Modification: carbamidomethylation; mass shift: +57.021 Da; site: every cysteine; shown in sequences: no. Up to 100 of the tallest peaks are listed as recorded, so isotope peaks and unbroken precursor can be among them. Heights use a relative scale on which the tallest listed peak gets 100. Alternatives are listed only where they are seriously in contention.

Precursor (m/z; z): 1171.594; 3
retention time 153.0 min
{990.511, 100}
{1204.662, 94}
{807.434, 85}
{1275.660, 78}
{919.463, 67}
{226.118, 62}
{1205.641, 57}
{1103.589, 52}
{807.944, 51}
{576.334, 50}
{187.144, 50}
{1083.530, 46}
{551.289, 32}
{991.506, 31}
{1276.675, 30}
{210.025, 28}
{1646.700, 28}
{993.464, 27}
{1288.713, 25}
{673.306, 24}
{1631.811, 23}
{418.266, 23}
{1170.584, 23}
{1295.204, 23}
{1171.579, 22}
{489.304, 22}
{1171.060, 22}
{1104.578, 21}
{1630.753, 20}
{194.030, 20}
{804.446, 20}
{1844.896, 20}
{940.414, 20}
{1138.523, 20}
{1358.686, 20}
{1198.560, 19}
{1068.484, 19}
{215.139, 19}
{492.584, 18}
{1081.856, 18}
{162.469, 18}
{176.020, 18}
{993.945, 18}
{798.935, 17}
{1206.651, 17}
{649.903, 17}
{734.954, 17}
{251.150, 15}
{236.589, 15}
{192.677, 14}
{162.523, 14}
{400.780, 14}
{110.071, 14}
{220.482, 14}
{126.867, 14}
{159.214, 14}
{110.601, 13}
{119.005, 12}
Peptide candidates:
1. PRHLSNVSSTGSIDM[Oxidation]VDSPQLATLADEVSASLAK | 90%
Modifications: oxidation on M15
Molecular formula: C147H246N42O55S
Theoretical neutral mass: 3511.7464 Da
Share of listed intensity explained: 48%
Bonds covered: 10 of 33
Protein's organism: Homo sapiens
Stretches of unproven order: P1-V7, S8-S18, P19-L21, D26-V28, S31-K34
Annotated peaks: y10+ 990.511; y12+ 1204.662; y16++ 807.434; y13+ 1275.660; y9+ 919.463; int(PQ) 226.118; y11+ 1103.589; y6+ 576.334; int(TL-CO) 187.144; y10+ 13C 991.506; y4+ 418.266; parent+++ 1171.579; y5+ 489.304; b7+ 804.446; int(TL) 215.139; y16-NH3++ 798.935; int(HL) 251.150; immonium H 110.071

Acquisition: The sample was obtained from Homo sapiens. Sample conditions: material: UPS1 protein standard spike-in; dose: 600 fmol UPS1; method: Q Exactive shotgun LC-MS/MS. For these spectra the fragmentation method was HCD.